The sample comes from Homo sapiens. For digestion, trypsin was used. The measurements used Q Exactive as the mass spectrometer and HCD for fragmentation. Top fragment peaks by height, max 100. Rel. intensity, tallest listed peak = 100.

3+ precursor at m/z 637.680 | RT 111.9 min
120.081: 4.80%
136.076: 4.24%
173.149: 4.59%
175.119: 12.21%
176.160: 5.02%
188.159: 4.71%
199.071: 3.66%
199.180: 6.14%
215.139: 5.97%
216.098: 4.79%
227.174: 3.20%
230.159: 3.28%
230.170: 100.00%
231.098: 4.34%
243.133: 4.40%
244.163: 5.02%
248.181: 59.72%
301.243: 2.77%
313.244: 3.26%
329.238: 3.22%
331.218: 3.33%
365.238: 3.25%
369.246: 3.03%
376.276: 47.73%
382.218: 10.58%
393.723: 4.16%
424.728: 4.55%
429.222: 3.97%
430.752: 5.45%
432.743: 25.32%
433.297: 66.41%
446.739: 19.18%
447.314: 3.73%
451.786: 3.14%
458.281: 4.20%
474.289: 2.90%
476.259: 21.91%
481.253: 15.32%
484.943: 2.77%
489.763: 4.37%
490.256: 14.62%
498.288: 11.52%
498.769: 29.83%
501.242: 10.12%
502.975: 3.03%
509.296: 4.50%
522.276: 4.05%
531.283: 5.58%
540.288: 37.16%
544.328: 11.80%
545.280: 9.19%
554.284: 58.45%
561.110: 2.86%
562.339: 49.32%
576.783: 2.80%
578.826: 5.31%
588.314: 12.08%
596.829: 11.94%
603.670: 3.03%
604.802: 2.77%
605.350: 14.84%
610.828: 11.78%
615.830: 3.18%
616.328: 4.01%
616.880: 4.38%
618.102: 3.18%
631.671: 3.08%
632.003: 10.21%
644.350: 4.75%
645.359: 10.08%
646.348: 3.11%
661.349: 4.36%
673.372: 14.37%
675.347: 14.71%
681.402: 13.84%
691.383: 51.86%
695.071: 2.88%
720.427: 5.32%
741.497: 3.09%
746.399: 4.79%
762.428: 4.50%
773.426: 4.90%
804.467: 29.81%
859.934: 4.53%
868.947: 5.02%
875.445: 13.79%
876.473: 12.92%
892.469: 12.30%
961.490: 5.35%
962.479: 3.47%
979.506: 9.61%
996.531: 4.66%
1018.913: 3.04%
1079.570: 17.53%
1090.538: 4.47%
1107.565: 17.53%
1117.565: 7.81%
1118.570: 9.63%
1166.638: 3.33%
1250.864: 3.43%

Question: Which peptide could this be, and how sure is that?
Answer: (+229.16)-REFTESQLQ(+0.98)EGK(+229.16)
Assignment confidence: firm

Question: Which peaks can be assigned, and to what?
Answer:
  120.081 immonium F
  215.139 int. LQ(+0.98)-CO
  216.098 int. SQ
  230.170 whole tag
  231.098 int. TE
  243.133 int. LQ(+0.98)
  376.276 y1
  382.218 b4 2+
  433.297 y2
  446.739 b5 2+
  481.253 b6-H2O 2+
  490.256 b6 2+
  498.288 b2-NH3
  544.328 y3-H2O
  545.280 b7-H2O 2+
  554.284 b7 2+
  562.339 y3
  610.828 b8 2+
  616.328 y9-H2O 2+
  631.671 p-H2O 3+
  632.003 p-NH3 3+
  645.359 b3-NH3
  673.372 y4-H2O
  675.347 b9 2+
  691.383 y4
  746.399 b4-NH3
  804.467 y5
  875.445 b5-NH3
  892.469 b5
  961.490 b6-H2O
  962.479 b6-NH3
  979.506 b6
  1079.570 a7
  1090.538 b7-NH3
  1107.565 b7

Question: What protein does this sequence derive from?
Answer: Transgelin (TAGLN, Q01995), residues 161 to 172.

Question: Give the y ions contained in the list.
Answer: y1, y2, y3, y4 and y5.

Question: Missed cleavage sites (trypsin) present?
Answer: Cleavage did not occur after R1; the total is 1.